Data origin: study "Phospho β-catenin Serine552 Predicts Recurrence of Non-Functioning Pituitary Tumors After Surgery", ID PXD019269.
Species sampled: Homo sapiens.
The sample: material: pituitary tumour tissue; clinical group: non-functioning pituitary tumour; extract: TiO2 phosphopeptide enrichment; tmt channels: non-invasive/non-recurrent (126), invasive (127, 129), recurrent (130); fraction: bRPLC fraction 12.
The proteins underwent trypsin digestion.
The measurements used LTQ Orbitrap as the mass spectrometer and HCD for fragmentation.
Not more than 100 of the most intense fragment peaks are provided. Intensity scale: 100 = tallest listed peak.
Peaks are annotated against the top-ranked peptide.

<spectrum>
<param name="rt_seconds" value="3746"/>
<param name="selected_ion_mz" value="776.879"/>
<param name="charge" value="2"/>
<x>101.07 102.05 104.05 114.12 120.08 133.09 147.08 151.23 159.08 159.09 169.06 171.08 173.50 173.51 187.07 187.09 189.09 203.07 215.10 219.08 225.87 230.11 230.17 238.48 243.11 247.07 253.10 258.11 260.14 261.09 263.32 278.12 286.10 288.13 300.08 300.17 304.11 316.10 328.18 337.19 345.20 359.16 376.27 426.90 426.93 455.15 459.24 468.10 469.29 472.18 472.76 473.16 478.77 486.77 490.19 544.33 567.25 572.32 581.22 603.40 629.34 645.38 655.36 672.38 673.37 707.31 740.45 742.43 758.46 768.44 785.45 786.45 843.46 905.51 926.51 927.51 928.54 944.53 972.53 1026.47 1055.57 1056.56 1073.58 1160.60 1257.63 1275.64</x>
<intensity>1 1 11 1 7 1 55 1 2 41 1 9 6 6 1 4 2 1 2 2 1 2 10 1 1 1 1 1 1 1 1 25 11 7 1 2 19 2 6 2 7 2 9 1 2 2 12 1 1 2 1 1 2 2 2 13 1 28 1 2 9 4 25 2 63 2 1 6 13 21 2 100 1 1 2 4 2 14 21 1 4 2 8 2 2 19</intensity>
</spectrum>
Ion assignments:
- y1, 147.08
- y2, 278.12
- y5, 581.22
- b1, 345.20
- b2, 459.24
- b3, 572.32
- b4, 673.37
- b5, 786.45
- b6, 972.53
- b7, 1073.58
- b9, 1275.64
- y2-NH3, 261.09
- b4-H2O, 655.36
- b5-H2O, 768.44
- b7-H2O, 1055.57
- b7-NH3, 1056.56
- b9-H2O, 1257.63
- a3, 544.33
- a4, 645.38
- a5, 758.46
- int(TS-H2O), 171.08
- int(TS), 189.09
- int(SD), 203.07
- int(DM-CO), 219.08
- int(DM), 247.07
- int(WT-CO), 260.14
- int(TSD-H2O), 286.10
- int(WT), 288.13
- int(LW), 300.17
- int(TSD), 304.11
- int(WTSD), 490.19
- immonium Q, 101.07
- immonium M, 104.05
- immonium W, 159.09
- intact tag, 230.17
Proposed sequence: (tmt)-DNLTLWTSDMQ
Estimated probability: 99%
Monoisotopic mass: 1551.7442 Da; Share of listed intensity explained: 80%; Backbone bonds with an ion: 9 of 10; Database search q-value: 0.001; From protein: 14-3-3 protein epsilon (YWHAE, P62258); Residues: 226-236